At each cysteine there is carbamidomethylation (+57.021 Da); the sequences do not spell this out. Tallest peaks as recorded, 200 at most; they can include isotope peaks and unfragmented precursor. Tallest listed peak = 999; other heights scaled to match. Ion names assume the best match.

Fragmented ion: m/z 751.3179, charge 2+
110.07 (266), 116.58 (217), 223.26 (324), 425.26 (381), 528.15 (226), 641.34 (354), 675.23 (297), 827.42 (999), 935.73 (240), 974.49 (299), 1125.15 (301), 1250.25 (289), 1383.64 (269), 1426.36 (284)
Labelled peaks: {"425.26": "y3", "641.34": "y5", "827.42": "y6", "974.49": "y7", "528.15": "b4", "675.23": "b5", "110.07": "imm(H)"}
First choice: CDDHFWTDHLR
Chance of being right: 0.90
Competing matches: none in contention
Modified residues: only the fixed ones; Chemical formula: C65H88N20O20S; Calculated monoisotopic mass: 1500.6204 Da; Mass error: +0.5 ppm; Intensity explained: 59%; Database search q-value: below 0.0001; From protein: Peptide chain release factor subunit 1 (prf, A0A060HNE3); Protein's organism: Nitrososphaera viennensis; Neutral mass: 1500.621 Da; Stretches of unproven order: C1-H4, T7-D8, H9-R11

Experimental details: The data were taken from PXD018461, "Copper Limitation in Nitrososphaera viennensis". The sample derives from Nitrososphaera viennensis EN76. The study examines how the soil ammonia-oxidizing archaeon Nitrososphaera viennensis responds to copper limitation induced by the chelator TETA. Transcriptomics compared copper-limited and copper-replete cultures. Proteomics covered only two copper-limited cultures harvested on day 13, with no control proteomes. Sample details: strain: EN76; material: cells; treatment: copper limitation (TETA chelator); time: 13 days; extract: TRIzol protein extract. Proteolysis: trypsin. The instrument used was Q Exactive Plus. Multiply charged fragments may be listed at their singly charged m/z, since the data were charge-deconvoluted.